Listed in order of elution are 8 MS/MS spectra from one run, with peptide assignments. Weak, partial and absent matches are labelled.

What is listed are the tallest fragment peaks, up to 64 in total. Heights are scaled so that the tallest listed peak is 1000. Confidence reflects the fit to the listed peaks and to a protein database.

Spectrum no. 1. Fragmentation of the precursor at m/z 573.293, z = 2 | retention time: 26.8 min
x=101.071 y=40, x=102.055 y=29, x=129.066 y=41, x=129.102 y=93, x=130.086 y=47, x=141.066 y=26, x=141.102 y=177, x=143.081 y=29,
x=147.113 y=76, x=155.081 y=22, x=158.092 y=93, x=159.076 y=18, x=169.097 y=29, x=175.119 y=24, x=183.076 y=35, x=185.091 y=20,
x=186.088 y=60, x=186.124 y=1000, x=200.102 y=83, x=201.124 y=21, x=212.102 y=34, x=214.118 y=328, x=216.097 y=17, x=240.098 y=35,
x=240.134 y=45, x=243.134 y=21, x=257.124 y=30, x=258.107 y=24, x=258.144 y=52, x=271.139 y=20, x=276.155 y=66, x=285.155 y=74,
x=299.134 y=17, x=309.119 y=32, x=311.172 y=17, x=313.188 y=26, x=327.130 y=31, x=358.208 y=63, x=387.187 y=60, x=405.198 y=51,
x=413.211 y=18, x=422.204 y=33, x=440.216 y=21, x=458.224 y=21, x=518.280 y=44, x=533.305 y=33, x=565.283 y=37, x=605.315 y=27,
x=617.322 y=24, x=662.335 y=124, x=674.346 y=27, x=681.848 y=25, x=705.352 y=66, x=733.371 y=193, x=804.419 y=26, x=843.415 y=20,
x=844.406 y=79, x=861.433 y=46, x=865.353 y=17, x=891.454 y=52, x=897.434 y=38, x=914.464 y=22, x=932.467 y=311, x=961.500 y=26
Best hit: [+57.0215]-GVAQAGSLEEK
Estimated probability: 70%
Assigned peaks:
mz,ion
147.113,y1
276.155,y2
405.198,y3
518.280,y4
605.315,y5
662.335,y6
733.371,y7
861.433,y8
932.467,y9
214.118,b2
285.155,b3
413.211,b4
129.102,y1-H2O
130.086,y1-NH3
258.144,y2-H2O
387.187,y3-H2O
843.415,y8-H2O
844.406,y8-NH3
914.464,y9-H2O
458.224,y9-NH3(2+)
186.124,a2
129.066,int. AG
200.102,int. AQ
201.124,int. SL
216.097,int. AGS
243.134,int. LE
257.124,int. QAG
271.139,int. AQA
101.071,Imm-Q
102.055,Imm-E

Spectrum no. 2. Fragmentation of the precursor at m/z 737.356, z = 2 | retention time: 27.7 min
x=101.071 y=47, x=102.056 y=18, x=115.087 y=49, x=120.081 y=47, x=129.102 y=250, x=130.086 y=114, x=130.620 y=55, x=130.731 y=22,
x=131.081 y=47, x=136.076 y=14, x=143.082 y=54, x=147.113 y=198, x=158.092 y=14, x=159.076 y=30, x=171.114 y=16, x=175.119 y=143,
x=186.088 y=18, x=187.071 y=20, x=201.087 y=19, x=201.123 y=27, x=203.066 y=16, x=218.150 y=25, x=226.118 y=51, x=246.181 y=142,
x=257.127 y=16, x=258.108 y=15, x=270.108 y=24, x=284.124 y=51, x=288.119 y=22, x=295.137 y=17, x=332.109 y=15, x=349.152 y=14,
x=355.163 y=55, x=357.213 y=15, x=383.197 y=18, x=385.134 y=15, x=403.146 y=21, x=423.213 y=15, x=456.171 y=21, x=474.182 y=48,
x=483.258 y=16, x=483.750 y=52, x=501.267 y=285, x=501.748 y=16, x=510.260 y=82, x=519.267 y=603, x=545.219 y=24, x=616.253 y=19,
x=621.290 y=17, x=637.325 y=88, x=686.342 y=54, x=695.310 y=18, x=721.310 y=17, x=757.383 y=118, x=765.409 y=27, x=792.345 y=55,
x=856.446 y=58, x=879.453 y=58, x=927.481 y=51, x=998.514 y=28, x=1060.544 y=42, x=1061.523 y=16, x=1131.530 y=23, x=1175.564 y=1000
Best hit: AADSEAAVAGQPGEAK picked at isotope +2
Estimated probability: 99%
Molecular formula: C60H98N18O25; Protein match: Polyglutamine-binding protein 1 (D9Q98_008095, A0A9D4TFX5); Species: Chlorella vulgaris
Assigned peaks:
mz,ion
147.113,y1
218.150,y2
501.267,y5
686.342,y7
757.383,y8
856.446,y9
927.481,y10
998.514,y11
143.082,b2
258.108,b3
474.182,b5
545.219,b6
616.253,b7
129.102,y1-H2O
130.086,y1-NH3
201.123,y2-NH3
483.258,y5-H2O
456.171,b5-H2O
115.087,a2
270.108,int. SEA-H2O
284.124,int. PGE
288.119,int. SEA
332.109,int. DSE
355.163,int. PGEA
403.146,int. ADSE
101.071,Imm-Q
102.056,Imm-E

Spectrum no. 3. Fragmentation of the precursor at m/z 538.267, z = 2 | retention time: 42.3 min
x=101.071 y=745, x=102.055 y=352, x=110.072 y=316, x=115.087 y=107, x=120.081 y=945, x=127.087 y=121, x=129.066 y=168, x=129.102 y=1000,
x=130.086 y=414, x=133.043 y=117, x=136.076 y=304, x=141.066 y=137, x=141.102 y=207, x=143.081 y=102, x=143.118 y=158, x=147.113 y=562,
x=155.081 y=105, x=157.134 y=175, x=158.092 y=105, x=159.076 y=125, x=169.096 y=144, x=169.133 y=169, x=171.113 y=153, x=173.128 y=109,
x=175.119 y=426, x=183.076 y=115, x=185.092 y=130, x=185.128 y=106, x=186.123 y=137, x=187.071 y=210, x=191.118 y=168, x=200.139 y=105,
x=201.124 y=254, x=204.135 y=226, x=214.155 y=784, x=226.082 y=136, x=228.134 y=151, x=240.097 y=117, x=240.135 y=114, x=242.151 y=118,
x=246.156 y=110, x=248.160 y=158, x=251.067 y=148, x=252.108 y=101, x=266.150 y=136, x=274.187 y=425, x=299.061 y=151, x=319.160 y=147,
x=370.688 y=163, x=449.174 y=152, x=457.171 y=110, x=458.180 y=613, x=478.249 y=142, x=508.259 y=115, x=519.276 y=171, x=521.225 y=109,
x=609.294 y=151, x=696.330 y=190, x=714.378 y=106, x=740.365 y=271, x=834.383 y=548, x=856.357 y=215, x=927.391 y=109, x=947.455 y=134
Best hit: [+57.0215]-ALGEESLGDK
Estimated probability: 60%
Assigned peaks:
mz,ion
147.113,y1
319.160,y3
519.276,y5
834.383,y8
947.455,y9
129.066,b1
242.151,b2
129.102,y1-H2O
130.086,y1-NH3
101.071,a1
214.155,a2
102.055,Imm-E

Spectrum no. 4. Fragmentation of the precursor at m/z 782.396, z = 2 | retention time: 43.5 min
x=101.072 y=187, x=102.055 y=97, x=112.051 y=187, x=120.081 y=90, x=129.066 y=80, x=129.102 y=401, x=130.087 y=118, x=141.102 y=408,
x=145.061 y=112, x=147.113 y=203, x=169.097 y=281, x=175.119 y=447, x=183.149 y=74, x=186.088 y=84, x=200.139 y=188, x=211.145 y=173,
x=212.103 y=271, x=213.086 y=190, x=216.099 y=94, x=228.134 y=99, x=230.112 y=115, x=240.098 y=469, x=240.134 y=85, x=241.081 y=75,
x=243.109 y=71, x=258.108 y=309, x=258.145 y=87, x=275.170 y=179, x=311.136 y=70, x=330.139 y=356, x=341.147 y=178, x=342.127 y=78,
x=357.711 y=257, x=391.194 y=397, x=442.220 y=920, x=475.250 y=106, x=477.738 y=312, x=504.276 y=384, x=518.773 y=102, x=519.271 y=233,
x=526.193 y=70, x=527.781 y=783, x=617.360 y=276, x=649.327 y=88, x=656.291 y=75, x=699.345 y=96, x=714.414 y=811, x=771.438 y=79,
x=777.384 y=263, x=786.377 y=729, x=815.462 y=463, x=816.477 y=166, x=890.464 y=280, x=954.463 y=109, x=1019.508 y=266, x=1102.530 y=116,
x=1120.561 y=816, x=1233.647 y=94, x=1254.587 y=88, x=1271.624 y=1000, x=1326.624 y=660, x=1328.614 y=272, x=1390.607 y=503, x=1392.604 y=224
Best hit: SGANITEIQTQSSAR picked at isotope +1
Estimated probability: 99%
Molecular formula: C62H107N21O26; Protein match: K Homology domain-containing protein (D9Q98_001884, A0A9D4Z077); Species: Chlorella vulgaris
Assigned peaks:
mz,ion
175.119,y1
649.327,y6
777.384,y7
890.464,y8
1019.508,y9
1120.561,y10
1233.647,y11
145.061,b2
216.099,b3
330.139,b4
656.291,b7-NH3
101.072,Imm-Q
102.055,Imm-E

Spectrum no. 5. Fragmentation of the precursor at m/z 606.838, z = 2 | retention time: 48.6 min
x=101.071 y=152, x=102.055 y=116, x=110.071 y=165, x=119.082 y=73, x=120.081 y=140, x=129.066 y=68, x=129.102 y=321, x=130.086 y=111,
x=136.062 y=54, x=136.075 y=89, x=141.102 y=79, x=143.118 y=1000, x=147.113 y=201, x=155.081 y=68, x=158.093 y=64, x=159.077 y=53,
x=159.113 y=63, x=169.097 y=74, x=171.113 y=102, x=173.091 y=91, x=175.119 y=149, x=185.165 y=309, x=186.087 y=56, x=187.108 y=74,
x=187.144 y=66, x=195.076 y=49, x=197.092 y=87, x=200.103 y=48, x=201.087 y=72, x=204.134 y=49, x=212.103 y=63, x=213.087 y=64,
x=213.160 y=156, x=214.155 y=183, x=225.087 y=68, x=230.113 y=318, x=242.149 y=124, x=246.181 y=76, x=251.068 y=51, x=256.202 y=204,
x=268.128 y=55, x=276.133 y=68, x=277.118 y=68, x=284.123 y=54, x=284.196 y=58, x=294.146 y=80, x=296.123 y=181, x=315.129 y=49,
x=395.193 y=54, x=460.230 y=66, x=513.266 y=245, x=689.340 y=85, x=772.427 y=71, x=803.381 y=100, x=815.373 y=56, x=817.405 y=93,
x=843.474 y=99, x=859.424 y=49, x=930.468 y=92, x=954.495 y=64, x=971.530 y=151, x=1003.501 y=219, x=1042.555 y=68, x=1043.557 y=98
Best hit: [+57.0215]-LAQAQEAGVLR
Estimated probability: 80%
Assigned peaks:
mz,ion
175.119,y1
772.427,y7
843.474,y8
971.530,y9
1042.555,y10
171.113,b1
242.149,b2
158.093,y1-NH3
954.495,y9-NH3
513.266,y10-NH3(2+)
143.118,a1
214.155,a2
101.071,Imm-Q
102.055,Imm-E

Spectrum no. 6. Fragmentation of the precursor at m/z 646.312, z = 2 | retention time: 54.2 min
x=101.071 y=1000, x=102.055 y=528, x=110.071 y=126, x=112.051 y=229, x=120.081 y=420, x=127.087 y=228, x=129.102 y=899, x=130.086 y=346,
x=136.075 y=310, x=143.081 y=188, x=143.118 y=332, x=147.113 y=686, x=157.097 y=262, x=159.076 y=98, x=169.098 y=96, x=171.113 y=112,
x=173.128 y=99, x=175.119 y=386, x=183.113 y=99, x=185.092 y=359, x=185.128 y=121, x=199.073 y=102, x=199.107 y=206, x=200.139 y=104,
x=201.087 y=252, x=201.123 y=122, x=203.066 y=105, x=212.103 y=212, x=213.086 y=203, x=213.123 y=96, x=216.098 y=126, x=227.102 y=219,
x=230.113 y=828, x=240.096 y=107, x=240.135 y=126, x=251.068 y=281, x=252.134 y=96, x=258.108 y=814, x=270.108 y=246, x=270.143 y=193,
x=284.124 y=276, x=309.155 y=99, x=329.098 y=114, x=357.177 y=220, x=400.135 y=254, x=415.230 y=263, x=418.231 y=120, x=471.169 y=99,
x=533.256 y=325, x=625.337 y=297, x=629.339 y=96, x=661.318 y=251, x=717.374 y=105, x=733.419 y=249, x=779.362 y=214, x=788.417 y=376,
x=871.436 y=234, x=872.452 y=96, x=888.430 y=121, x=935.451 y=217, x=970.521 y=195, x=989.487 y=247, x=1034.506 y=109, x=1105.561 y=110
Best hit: [+57.0215]-AEVM[+15.9949]AALDAAEK
Estimated probability: 55%
Alternatives: AE[+57.0215]VM[+15.9949]AALDAAEK (15%)
The site of the modification is ambiguous.
Assigned peaks (top candidate):
mz,ion
147.113,y1
418.231,y4
533.256,y5
717.374,y7
788.417,y8
935.451,y9
258.108,b2
357.177,b3
129.102,y1-H2O
130.086,y1-NH3
970.521,y10-CH4SO
240.096,b2-H2O
101.071,a1
230.113,a2
102.055,Imm-E

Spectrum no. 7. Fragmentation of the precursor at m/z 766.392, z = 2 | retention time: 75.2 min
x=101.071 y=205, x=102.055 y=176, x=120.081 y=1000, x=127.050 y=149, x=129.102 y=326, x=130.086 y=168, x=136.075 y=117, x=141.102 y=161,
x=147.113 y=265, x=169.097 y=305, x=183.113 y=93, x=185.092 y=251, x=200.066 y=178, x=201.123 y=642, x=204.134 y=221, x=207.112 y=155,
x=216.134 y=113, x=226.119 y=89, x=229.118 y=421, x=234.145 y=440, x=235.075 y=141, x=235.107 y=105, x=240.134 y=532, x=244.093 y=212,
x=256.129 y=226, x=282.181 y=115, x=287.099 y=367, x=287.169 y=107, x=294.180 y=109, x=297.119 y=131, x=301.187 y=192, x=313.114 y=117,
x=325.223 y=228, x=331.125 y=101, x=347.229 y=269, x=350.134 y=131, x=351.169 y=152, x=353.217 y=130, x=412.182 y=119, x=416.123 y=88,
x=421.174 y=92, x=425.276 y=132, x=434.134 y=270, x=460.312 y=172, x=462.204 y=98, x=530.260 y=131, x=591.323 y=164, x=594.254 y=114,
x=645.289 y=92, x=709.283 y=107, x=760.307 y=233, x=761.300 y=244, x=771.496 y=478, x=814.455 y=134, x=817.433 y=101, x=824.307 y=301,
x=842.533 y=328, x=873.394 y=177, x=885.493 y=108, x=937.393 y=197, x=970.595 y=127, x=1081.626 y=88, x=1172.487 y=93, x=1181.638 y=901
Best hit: [+57.0215]-DNM[+15.9949]QQAPTLLISK
Estimated probability: 65%
Alternatives: D[+57.0215]NM[+15.9949]QQAPTLLISK (5%)
The site of the modification is ambiguous.
Assigned peaks (top candidate):
mz,ion
147.113,y1
234.145,y2
347.229,y3
460.312,y4
771.496,y7
842.533,y8
970.595,y9
287.099,b2
434.134,b3
129.102,y1-H2O
130.086,y1-NH3
216.134,y2-H2O
1081.626,y10-NH3
416.123,b3-H2O
425.276,int. PTLL
101.071,Imm-Q

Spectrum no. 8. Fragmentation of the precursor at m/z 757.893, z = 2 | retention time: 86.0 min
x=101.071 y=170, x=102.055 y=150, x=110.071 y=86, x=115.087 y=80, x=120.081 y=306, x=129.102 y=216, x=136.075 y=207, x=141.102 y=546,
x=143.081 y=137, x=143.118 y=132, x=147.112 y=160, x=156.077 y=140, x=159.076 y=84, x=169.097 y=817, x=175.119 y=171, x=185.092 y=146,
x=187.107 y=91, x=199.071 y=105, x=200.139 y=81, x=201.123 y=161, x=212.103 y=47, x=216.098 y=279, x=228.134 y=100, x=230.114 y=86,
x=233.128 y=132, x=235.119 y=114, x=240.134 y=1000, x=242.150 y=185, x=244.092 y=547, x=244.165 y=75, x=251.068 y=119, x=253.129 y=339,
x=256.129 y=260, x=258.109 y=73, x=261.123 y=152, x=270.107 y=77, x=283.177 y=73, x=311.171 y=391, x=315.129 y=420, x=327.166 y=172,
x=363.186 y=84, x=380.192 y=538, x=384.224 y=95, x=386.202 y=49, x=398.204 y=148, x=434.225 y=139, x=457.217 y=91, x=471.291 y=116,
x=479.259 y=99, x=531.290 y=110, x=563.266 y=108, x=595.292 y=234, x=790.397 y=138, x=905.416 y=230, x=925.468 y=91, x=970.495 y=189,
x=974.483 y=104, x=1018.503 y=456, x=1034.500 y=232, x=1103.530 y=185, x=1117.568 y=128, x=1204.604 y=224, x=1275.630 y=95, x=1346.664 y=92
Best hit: [+26.0157]-AAAASVLDVQEATDK
Estimated probability: 90%
Protein match: PsbP C-terminal domain-containing protein (D9Q98_003781, A0A9D4YXG9); Species: Chlorella vulgaris
Assigned peaks:
mz,ion
147.112,y1
363.186,y3
434.225,y4
563.266,y5
790.397,y7
905.416,y8
1018.503,y9
1117.568,y10
1204.604,y11
1275.630,y12
1346.664,y13
169.097,b2
240.134,b3
311.171,b4
398.204,b5
129.102,y1-H2O
380.192,b5-H2O
479.259,b6-H2O
141.102,a2
283.177,a4
115.087,int. AA-CO
143.081,int. AA
159.076,int. AS
187.107,int. SV
200.139,int. VQ-CO
212.103,int. AAS-H2O
228.134,int. VQ
230.114,int. AAS
258.109,int. QE
101.071,Imm-Q
102.055,Imm-E

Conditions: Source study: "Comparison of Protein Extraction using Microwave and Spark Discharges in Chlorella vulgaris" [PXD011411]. Biological source: Chlorella vulgaris. Pellets bead-homogenised in TRIS/NaCl/TCEP buffer with CHAPS rinse; acetone precipitation, TCEP reduction, iodoacetamide alkylation, trypsin digestion, C18 stage-tip desalting; nano-LC reversed-phase C18 245 min gradient on Q Exactive, DDA Top10 HCD, label-free. Experimental condition: material: whole cells; treatment: spark discharge; extract: pellet; time: directly processed. Protein cleavage by trypsin. Peptides were fragmented with HCD and the spectra were recorded on Q Exactive.